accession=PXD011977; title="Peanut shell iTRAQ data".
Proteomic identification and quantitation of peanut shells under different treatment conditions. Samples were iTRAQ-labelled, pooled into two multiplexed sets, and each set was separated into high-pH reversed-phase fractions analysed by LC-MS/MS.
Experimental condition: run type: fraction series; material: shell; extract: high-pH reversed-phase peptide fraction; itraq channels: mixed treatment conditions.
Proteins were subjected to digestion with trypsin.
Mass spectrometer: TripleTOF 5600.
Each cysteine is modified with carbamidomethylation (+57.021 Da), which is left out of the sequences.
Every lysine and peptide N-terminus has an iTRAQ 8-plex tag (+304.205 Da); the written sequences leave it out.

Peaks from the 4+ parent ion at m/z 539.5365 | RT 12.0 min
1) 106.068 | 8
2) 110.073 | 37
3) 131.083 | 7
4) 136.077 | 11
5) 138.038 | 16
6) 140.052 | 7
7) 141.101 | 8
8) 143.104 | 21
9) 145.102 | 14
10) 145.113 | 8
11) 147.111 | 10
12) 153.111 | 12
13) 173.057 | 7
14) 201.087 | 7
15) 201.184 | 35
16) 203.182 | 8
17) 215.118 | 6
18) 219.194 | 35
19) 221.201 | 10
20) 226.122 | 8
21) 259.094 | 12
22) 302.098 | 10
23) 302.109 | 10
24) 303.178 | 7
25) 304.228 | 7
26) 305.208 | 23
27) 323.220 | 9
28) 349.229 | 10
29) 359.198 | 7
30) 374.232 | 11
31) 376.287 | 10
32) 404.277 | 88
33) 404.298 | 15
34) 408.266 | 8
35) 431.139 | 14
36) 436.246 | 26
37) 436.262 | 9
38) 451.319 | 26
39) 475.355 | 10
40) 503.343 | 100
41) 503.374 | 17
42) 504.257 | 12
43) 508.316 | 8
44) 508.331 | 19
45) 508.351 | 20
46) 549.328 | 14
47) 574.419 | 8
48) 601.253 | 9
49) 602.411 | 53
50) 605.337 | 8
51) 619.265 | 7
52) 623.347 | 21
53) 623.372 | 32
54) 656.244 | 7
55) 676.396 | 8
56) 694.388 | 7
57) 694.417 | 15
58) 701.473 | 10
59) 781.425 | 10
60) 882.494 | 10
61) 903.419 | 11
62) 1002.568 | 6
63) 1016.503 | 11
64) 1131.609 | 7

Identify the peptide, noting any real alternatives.
  VVVVN[+0.9840]GEEAATSAN[+0.9840]GK, probability 85%

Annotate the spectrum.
{"EA internal": 201.087, "N[+0.9840]GE internal": 302.098, "tag ion": 305.208, "a1": 376.287, "b1": 404.277, "N[+0.9840]GEE internal": 431.139, "y1": 451.319, "a2": 475.355, "b2": 503.343, "y8-NH3 2+": 504.257, "y2": 508.331, "a3": 574.419, "b3": 602.411, "y3": 623.372, "y4": 694.417, "b4": 701.473, "y5": 781.425, "y6": 882.494, "b7": 1002.568, "b8": 1131.609}

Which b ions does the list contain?
b1, b2, b3, b4, b7 and b8.